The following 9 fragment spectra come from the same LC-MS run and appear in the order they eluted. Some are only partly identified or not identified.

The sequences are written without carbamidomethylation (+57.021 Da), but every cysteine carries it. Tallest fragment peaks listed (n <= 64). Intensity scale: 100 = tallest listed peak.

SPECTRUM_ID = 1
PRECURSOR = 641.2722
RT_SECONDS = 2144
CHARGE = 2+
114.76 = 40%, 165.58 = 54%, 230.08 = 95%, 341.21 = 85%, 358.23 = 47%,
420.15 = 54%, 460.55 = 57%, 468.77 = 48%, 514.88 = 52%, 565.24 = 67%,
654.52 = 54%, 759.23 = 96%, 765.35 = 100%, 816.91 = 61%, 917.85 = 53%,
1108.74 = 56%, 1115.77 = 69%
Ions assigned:
y6: 765.35
b2: 230.08
y4: 565.24
Best match: NDGTETVCTER - 0.90

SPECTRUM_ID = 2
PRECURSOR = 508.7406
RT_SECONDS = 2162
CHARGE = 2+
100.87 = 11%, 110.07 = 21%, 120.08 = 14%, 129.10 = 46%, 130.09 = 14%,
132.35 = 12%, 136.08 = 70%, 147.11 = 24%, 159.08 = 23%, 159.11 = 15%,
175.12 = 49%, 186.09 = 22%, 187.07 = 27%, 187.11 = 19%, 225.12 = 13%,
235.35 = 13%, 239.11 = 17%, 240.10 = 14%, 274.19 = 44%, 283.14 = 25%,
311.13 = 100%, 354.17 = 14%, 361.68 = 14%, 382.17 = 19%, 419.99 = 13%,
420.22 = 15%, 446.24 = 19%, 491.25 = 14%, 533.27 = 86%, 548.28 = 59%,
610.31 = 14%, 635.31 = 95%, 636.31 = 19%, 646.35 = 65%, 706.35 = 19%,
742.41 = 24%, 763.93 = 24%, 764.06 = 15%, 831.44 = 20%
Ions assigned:
b4: 311.13
y7: 635.31
y6: 548.28
y1: 175.12
a4: 283.14
y8: 706.35
b5: 382.17
y4: 420.22
y5: 491.25
b3: 240.10
Best match: (pyro)-QGAAASGASASR - 0.99

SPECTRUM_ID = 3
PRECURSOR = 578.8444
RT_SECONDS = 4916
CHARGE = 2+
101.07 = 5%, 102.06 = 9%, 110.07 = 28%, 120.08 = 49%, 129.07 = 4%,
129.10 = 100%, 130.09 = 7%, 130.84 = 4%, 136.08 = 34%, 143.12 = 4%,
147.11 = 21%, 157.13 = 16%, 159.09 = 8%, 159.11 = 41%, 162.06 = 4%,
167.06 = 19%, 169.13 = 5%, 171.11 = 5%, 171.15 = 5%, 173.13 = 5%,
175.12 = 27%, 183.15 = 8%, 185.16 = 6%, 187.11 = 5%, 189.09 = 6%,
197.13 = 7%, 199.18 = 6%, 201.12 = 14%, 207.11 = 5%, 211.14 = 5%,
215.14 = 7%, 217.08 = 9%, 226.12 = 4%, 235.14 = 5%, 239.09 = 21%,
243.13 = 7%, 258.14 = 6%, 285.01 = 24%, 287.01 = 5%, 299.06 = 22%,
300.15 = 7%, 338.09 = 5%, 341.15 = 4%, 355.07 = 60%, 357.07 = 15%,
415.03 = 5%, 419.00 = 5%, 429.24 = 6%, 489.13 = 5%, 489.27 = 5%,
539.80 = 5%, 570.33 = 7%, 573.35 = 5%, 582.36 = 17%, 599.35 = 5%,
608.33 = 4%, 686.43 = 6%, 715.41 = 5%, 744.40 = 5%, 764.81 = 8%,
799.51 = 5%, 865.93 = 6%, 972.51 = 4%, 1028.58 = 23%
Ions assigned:
y1: 175.12
y8: 1028.58
imm(W): 159.09
prec-NH3^2: 570.33
y5: 686.43
y4: 573.35
y6: 799.51
b3-NH3: 341.15
b2-NH3: 226.12
Best match: KNDLIVWIR - 0.90

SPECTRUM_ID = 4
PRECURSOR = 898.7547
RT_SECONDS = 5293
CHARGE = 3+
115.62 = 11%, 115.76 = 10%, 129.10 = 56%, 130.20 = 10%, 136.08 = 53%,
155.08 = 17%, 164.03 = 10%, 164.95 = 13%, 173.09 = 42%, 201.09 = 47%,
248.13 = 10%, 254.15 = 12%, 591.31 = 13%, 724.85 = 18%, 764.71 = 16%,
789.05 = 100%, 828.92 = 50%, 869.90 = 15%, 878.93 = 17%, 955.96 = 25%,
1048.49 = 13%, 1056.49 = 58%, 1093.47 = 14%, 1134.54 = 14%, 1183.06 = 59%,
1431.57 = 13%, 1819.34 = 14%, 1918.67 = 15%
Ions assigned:
y21^3: 789.05
y21^2: 1183.06
y18^2: 1056.49
b2: 201.09
a2: 173.09
y12^2: 724.85
y20^2: 1134.54
int PGV: 254.15
Best match: AEEPGVSDQSVFSSEREVLQESER - 0.60; alternatively something unlisted - 0.40

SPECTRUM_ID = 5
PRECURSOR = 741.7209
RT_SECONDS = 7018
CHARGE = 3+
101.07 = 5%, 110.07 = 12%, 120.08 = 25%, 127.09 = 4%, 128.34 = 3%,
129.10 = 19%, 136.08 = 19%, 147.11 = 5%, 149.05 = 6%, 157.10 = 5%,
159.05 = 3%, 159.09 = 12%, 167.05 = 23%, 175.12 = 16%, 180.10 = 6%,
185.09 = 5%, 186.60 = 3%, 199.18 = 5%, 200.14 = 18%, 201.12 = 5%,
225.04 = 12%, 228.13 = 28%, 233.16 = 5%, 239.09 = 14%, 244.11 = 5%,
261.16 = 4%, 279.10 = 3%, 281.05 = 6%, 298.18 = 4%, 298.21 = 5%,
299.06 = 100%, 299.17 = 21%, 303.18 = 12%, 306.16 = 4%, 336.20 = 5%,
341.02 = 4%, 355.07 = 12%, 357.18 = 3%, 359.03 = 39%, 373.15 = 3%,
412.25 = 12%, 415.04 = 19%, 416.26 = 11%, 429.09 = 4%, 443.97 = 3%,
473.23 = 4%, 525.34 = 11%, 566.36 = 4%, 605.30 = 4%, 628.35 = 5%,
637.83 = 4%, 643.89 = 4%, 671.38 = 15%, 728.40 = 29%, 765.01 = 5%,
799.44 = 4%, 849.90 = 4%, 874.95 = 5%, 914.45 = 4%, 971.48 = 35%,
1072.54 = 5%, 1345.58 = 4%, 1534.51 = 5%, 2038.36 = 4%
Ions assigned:
y11: 971.48
y8: 728.40
b2: 228.13
b3: 299.17
a2: 200.14
y1: 175.12
y7: 671.38
y3: 303.18
imm(W): 159.09
b4: 412.25
y4: 416.26
b5: 525.34
y7^2: 336.20
imm(Q): 101.07
int LAL: 298.21
y13-H2O^2: 605.30
y17^2: 849.90
int GWE: 373.15
Best match: NLALLVGWEQQGGEGPSALGAR - 0.90

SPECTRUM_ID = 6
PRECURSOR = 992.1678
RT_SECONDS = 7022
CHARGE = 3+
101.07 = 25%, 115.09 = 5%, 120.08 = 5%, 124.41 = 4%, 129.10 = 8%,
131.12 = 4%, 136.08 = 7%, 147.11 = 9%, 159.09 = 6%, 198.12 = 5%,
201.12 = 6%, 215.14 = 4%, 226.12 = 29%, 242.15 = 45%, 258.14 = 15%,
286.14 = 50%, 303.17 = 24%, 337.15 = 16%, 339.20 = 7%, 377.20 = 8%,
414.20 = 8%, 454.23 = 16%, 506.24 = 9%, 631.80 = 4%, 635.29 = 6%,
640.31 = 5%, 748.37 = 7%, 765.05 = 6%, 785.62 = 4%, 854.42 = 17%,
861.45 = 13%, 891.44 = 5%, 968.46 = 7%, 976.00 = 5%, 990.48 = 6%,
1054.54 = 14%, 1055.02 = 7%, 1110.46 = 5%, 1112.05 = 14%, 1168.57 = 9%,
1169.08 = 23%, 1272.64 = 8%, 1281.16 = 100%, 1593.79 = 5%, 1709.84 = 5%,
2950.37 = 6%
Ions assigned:
y22^2: 1281.16
b3: 286.14
int IQ: 242.15
int QP: 226.12
imm(Q): 101.07
int DIQP: 454.23
a3: 258.14
y19^2: 1112.05
y18^2: 1054.54
y7: 861.45
y4: 506.24
y1: 147.11
b4: 414.20
y1-H2O: 129.10
y3: 377.20
y22-NH3^2: 1272.64
y6: 748.37
int IQP: 339.20
imm(Y): 136.08
y5: 635.29
int QP-CO: 198.12
Best match: GDIQPQLDSALQDVNDKYLLLEETEK - 0.90

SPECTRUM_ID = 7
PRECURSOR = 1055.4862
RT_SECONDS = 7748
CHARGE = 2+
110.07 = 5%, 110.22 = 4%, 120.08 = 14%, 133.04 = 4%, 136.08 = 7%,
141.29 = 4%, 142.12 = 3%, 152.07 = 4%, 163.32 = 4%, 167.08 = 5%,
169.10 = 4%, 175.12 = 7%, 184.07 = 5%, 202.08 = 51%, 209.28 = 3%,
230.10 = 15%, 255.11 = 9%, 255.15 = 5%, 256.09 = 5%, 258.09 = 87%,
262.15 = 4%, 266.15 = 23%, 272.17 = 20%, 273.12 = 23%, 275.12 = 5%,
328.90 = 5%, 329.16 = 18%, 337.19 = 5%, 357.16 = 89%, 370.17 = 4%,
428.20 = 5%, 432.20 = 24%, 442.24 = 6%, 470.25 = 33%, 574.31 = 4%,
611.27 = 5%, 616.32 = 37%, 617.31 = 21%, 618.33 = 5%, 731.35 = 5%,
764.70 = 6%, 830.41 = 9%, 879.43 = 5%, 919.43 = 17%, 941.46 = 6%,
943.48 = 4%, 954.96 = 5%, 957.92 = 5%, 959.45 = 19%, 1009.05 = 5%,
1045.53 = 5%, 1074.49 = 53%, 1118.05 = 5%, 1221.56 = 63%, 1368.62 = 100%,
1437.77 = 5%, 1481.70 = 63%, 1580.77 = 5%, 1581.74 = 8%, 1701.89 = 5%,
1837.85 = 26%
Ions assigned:
y11: 1368.62
int PCV: 357.16
int PC: 258.09
y12: 1481.70
y10: 1221.56
y9: 1074.49
b2: 202.08
y5: 616.32
y15: 1837.85
y3: 432.20
b3: 273.12
y2: 272.17
y8: 959.45
y15^2: 919.43
int PC-CO: 230.10
imm(F): 120.08
b3-H2O: 255.11
y7: 830.41
y1: 175.12
y8-H2O: 941.46
b3-NH3: 256.09
int APCV: 428.20
y6: 731.35
y13: 1580.77
b6-H2O: 611.27
y16^2: 954.96
b2-H2O: 184.07
y2-NH3: 255.15
int AP: 169.10
imm(C(cam)): 133.04
b4: 370.17
Best match: NSAPCVIFFDEVDALCPR - 0.99

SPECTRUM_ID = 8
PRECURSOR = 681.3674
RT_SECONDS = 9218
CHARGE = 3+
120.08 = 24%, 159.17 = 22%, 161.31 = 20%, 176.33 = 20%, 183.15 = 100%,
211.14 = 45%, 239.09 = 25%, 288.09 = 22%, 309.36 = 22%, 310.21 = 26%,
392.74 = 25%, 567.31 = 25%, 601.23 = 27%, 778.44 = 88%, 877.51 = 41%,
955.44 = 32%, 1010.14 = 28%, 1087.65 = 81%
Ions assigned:
int PL-CO: 183.15
y7: 778.44
y10: 1087.65
int PL: 211.14
y8: 877.51
int PLV: 310.21
b5: 567.31
imm(F): 120.08
Best match: QLDPLCDIPLVGFINSLK - 0.60; alternatively something unlisted - 0.40

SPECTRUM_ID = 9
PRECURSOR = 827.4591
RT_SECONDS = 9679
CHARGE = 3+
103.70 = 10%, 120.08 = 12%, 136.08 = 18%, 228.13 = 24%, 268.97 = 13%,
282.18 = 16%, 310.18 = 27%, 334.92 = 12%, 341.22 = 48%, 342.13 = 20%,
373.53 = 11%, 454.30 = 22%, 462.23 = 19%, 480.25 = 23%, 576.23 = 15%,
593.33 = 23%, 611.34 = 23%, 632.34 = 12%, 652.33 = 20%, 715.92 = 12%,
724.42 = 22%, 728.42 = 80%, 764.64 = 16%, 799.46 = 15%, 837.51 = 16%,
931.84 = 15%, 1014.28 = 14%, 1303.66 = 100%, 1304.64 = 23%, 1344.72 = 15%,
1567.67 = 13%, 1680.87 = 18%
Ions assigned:
y12: 1303.66
y7: 728.42
int LIN: 341.22
b3: 310.18
int IN: 228.13
b6-H2O: 593.33
b6: 611.34
b5-H2O: 480.25
int LLIN: 454.30
b7: 724.42
y12^2: 652.33
int PED: 342.13
imm(Y): 136.08
b8: 837.51
a3: 282.18
int PEDYA: 576.23
y8: 799.46
Best match: (pyro)-QVVSTLLINIIPEDYAPLNLSGK - 0.90

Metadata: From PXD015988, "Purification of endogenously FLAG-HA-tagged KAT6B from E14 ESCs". Species sampled: Mus musculus. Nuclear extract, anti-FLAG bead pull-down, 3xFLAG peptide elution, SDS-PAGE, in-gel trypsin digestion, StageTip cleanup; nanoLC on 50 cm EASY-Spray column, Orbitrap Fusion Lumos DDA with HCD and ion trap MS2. Experimental condition: strain: E14 embryonic stem cells; material: nuclear extract; genotype: endogenous N-terminal FLAG-HA-tagged Kat6b; treatment: FLAG affinity purification, bait KAT6B; extract: anti-FLAG pull-down eluate, in-gel trypsin digest. The enzyme used for digestion was trypsin. These are HCD spectra acquired on Orbitrap Fusion Lumos.